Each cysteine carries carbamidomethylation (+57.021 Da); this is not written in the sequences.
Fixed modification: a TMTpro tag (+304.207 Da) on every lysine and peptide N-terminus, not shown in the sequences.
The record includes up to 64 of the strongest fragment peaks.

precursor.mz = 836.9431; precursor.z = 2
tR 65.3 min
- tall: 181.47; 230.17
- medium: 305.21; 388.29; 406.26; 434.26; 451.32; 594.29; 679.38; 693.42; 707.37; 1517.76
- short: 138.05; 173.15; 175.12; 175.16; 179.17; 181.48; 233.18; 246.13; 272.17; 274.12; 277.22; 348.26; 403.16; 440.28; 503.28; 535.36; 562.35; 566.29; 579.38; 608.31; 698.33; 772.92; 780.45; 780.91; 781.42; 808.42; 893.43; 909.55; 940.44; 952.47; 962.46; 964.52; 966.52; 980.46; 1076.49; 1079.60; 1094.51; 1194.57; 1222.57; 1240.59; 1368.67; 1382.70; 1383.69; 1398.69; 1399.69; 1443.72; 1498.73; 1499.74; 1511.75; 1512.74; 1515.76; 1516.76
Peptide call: ECLEGSNQK
Confidence in the match: secure, 99%
Mods: only the fixed ones; Chemical formula: C57[13C]14H119N15[15N]4O24S; Theoretical neutral mass: 1671.8747 Da; Error: -1.8 ppm; Matched intensity: 45%; Bonds covered: 7 of 8; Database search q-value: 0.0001; Observed mass: 1671.872 Da
Interpreted peaks: 451.32 (y(1)); 579.38 (y(2)); 693.42 (y(3)); 780.45 (y(4)); 966.52 (y(6)); 1079.60 (y(7)); 434.26 (b(1)); 594.29 (b(2)); 707.37 (b(3)); 893.43 (b(5)); 980.46 (b(6)); 1094.51 (b(7)); 1222.57 (b(8)); 562.35 (y(2)-NH3); 962.46 (b(6)-H2O); 1076.49 (b(7)-H2O); 406.26 (a(1)); 566.29 (a(2)); 679.38 (a(3)); 952.47 (a(6)); 1194.57 (a(8)); 403.16 (internal-CLE); 305.21 (tag ion)

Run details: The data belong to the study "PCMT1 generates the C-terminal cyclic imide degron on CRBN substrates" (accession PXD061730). Species listed for the study: Homo sapiens and Mus musculus. The sample: run type: fraction series; material: hippocampus; tmt channels: wild type and Crbn knockout mice (4 each); fraction: 14. The protease here was trypsin. Spectra were acquired by HCD fragmentation; the instrument was Orbitrap Eclipse.